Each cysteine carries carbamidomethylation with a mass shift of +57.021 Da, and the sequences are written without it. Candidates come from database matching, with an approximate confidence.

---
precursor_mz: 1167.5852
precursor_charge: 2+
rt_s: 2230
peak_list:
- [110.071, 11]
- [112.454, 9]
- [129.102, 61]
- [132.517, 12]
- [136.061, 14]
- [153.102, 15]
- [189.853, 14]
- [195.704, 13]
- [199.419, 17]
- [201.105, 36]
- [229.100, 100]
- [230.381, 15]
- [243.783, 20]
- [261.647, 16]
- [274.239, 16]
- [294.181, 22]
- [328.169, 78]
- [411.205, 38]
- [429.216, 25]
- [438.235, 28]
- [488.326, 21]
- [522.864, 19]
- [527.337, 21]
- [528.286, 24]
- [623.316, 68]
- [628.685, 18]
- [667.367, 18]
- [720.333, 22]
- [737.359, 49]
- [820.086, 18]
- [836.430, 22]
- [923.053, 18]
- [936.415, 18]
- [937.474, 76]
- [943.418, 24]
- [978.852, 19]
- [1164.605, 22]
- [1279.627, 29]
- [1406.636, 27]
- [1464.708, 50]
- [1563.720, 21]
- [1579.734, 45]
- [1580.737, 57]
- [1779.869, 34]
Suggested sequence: KVPMVTVDGQDNITVNGQGSFK
P(correct): 90%
Elemental formula: C100H164N28O34S | Monoisotopic mass: 2333.1685 Da | Precursor mass error: -5.4 ppm | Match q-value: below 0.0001 | Measured neutral mass: 2333.156 Da | Residues whose order the peaks leave open: K1-V7, G9-Q10, N12-I13, G17-Q18, G19-S20, F21-K22
Labelled peaks: int. VPM at 328.17 | y9 at 937.47 | y6 at 623.32 | y1-H2O at 129.10 | y15 iso1 at 1580.74 | y14 at 1464.71 | y7 at 737.36 | y15 at 1579.73 | y12 at 1279.63 | y4 at 438.24 | int. PMVT at 429.22 | int. PMVTV at 528.29 | y11 at 1164.61 | y8 at 836.43 | y7-NH3 at 720.33 | y2 at 294.18

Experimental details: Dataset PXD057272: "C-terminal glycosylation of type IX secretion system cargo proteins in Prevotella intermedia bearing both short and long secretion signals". Derived from Prevotella intermedia ATCC 25611 = DSM 20706. The study characterises C-terminal glycosylation and signal cleavage of type IX secretion system cargo proteins in Prevotella intermedia, which carry short or long C-terminal signal domains. Membrane and outer membrane vesicle fractions were partially deglycosylated, separated by SDS-PAGE into gel segments and analysed by LC-MS/MS; culture fluid proteins below 10 kDa were analysed to locate cleavage sites. Recorded for this sample: strain: ATCC 25611; medium: brain-heart infusion and tryptic soy broth with hemin, vitamin K and cysteine; time: 24 h growth. The protease here was trypsin. The experiment used Orbitrap Fusion Lumos as its mass spectrometer.